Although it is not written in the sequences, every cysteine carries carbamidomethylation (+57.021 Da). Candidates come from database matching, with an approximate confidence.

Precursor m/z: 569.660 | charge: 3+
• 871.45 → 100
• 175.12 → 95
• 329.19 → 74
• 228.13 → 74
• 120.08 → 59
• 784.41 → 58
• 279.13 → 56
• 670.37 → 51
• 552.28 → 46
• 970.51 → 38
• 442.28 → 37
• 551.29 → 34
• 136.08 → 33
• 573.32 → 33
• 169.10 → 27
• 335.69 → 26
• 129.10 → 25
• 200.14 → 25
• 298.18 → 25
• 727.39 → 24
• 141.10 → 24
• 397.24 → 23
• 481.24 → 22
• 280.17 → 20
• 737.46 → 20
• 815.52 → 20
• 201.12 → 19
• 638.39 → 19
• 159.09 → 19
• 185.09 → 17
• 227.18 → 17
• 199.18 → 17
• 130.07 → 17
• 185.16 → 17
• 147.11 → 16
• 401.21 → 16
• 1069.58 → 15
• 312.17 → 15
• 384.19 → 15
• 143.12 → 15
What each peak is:
y(1)	175.12
y(3)	329.19
y(4)	442.28
y(5)	573.32
y(6)	670.37
y(6)++	335.69
y(7)	727.39
y(8)	784.41
y(9)	871.45
y(10)	970.51
y(11)	1069.58
b(2)	228.13
b(6)	638.39
b(7)	737.46
y(3)-NH3	312.17
a(2)	200.14
int(PS)	185.09
int(SI)	201.12
int(LPS-H2O)	280.17
int(LPS)	298.18
int(PSIV)	397.24
Ranking: {"LNLPSIVVSGGPMLPGR": 0.99}
Calculated monoisotopic mass: 1705.9549 Da | Explained intensity: 62% | Backbone bonds with an ion: 11 of 16 | Organism: Dehalobacter restrictus | Measured neutral mass: 1705.958 Da | Residues the ladder does not order: L1-N2, L3-I6, P15-G16

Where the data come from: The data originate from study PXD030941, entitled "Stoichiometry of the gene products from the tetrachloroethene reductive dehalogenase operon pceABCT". Sample origin: Dehalobacter restrictus. Proteolysis was carried out with trypsin. For these measurements the instrument was Orbitrap Exploris 480 and fragmentation was done by HCD.